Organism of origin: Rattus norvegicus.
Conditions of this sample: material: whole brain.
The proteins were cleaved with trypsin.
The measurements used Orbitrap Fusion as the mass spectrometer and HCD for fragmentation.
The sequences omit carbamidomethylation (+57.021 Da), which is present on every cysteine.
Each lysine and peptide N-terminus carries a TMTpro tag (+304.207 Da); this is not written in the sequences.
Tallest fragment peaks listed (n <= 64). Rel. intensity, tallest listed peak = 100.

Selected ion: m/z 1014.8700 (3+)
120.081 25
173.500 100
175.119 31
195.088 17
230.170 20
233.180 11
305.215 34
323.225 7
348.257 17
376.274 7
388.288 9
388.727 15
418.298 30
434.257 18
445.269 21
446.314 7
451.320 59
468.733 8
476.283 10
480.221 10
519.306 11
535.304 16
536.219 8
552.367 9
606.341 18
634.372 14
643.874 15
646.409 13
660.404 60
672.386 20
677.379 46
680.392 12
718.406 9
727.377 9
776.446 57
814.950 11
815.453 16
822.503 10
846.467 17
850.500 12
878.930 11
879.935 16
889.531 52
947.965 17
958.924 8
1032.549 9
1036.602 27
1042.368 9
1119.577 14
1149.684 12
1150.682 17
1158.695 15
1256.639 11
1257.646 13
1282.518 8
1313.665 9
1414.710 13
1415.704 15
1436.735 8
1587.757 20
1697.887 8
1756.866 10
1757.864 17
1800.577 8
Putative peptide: ETAAVIFLHGLGDTGHSWADALSTIR
Confidence: 0.99
Modifications: only the fixed ones | Theoretical neutral mass: 3041.5895 Da | Precursor mass error: -0.4 ppm | Share of listed intensity explained: 54% | Bonds covered: 19 of 25 | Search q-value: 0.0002 | Protein: Acyl-protein thioesterase 2 (Lypla2, Q9QYL8) | Measured neutral mass: 3041.588 Da
Assignments:
* 660.40 = y6
* 776.45 = b5
* 889.53 = b6
* 677.38 = b4
* 305.22 = cleaved tag
* 175.12 = y1
* 1036.60 = b7
* 120.08 = immonium F
* 672.39 = b10^2+
* 434.26 = b1
* 606.34 = b3
* 846.47 = y8
* 195.09 = HG internal
* 1150.68 = b8 M+1
* 1757.86 = y17 M+1
* 535.30 = b2
* 815.45 = b13^2+ M+1
* 1415.70 = y13 M+1
* 643.87 = b9^2+
* 1119.58 = y10
* 1414.71 = y13
* 1257.65 = y11 M+1
* 1149.68 = b8
* 814.95 = b13^2+
* 878.93 = y17^2+
* 1256.64 = y11
* 476.28 = y4
* 1756.87 = y17
* 1032.55 = y9
* 1313.67 = y12